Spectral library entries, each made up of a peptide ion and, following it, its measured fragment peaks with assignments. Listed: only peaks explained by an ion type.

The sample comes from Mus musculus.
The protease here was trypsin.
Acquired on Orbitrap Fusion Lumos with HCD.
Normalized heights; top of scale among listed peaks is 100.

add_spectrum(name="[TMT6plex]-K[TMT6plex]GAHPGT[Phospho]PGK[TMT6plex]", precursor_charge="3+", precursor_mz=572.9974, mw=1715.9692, peaks={155.082: (6.37, "int(PG)"), 230.170: (47.83, "whole tag"), 265.679: (18.73, "y3^2+"), 307.197: (22.30, "y4-H3PO4^2+"), 335.708: (7.62, "y5-H3PO4^2+"), 358.247: (18.12, "b3^2+"), 376.276: (19.51, "y1"), 426.777: (86.04, "b4^2+"), 433.298: (19.91, "y2"), 475.304: (6.65, "b5^2+"), 503.814: (17.98, "b6^2+"), 530.350: (100.00, "y3"), 540.339: (98.10, "parent-H3PO4^3+"), 545.333: (77.78, "b7-H3PO4^2+"), 587.430: (6.79, "b1"), 613.387: (23.35, "y4-H3PO4"), 644.450: (7.35, "b2"), 670.409: (12.51, "y5-H3PO4"), 687.493: (13.90, "a3"), 715.487: (18.62, "b3"), 767.462: (24.04, "y6-H3PO4"), 824.551: (28.15, "a4"), 852.546: (50.34, "b4")})
Conf.: confident

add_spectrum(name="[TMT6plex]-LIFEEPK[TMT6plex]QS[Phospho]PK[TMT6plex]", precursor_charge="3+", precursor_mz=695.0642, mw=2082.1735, peaks={230.170: (79.64, "whole tag"), 315.259: (13.01, "a1"), 343.254: (31.52, "b1"), 376.276: (13.40, "y1"), 456.338: (23.28, "b2"), 473.328: (55.96, "y2"), 542.350: (6.82, "y3-H3PO4"), 562.863: (25.49, "y6-H3PO4^2+"), 603.406: (7.68, "b3"), 627.385: (6.60, "y7-H3PO4^2+"), 658.405: (14.10, "b7^2+"), 662.406: (100.00, "parent-H3PO4^3+"), 670.409: (4.93, "y4-H3PO4"), 722.434: (6.39, "b8^2+"), 732.449: (20.34, "b4"), 756.944: (35.08, "b9-H3PO4^2+"), 765.440: (11.26, "y9-H3PO4^2+"), 821.980: (9.38, "y10-H3PO4^2+"), 833.496: (9.12, "a5"), 861.490: (29.74, "b5"), 1124.718: (5.95, "y6-H3PO4")})
Conf.: confident

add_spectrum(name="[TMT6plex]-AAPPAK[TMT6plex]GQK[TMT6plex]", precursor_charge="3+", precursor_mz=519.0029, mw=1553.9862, peaks={230.170: (99.36, "whole tag"), 273.213: (19.43, "a1"), 301.208: (48.86, "b1"), 344.250: (20.31, "a2"), 372.245: (66.20, "b2"), 376.276: (17.18, "y1"), 459.811: (7.07, "y4^2+"), 469.297: (8.50, "b3"), 543.856: (31.20, "y6^2+"), 561.356: (18.25, "y3"), 592.382: (100.00, "y7^2+"), 627.900: (24.24, "y8^2+"), 1086.702: (15.77, "y6")})
Conf.: confident